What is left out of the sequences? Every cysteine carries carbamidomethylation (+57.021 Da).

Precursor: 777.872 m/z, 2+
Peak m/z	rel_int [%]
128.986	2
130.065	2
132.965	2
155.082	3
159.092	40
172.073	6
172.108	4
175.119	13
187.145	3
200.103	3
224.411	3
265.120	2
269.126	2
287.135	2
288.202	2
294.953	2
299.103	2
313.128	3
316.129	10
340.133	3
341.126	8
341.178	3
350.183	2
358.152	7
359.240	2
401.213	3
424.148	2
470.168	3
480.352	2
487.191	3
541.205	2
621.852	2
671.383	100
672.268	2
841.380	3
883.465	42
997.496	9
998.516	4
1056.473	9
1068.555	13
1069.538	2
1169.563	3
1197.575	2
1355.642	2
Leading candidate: GNWEANPDPNTAIR, probability 99%
Share of listed intensity explained: 79%
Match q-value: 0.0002
Neutral mass: 1553.729 Da
Order not fixed by the main ion series: G1-N2, P7-D8, P9-T11
Annotation:
159.092: Imm-W
172.073: b2
175.119: y1
269.126: internal-NTA-H2O
287.135: internal-NTA
288.202: y2
316.129: internal-WE
341.126: b3-NH3
358.152: b3
359.240: y3
470.168: b4-NH3
487.191: b4
541.205: b5-NH3
671.383: y6
672.268: b6
883.465: y8
997.496: y9
1068.555: y10
1197.575: y11

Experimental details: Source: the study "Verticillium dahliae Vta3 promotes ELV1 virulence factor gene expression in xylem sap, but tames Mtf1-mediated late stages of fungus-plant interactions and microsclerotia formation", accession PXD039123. Species of origin: Verticillium dahliae JR2. The study examines how the transcription factor Vta3 of the tomato wilt fungus Verticillium dahliae controls virulence genes and the regulator Mtf1. For proteomics, GFP-Trap pull-downs from the wild type, a free-GFP strain and a Vta3-GFP strain tested whether Mtf1 co-purifies with Vta3. Sample details: strain: JR2; material: mycelium; medium: potato dextrose medium; time: 5 days growth; extract: GFP-Trap pull-down eluate. Protein digestion was performed with trypsin. Source instrument: Q Exactive HF. Fragments with a clear isotope pattern were recalculated as singly charged ions.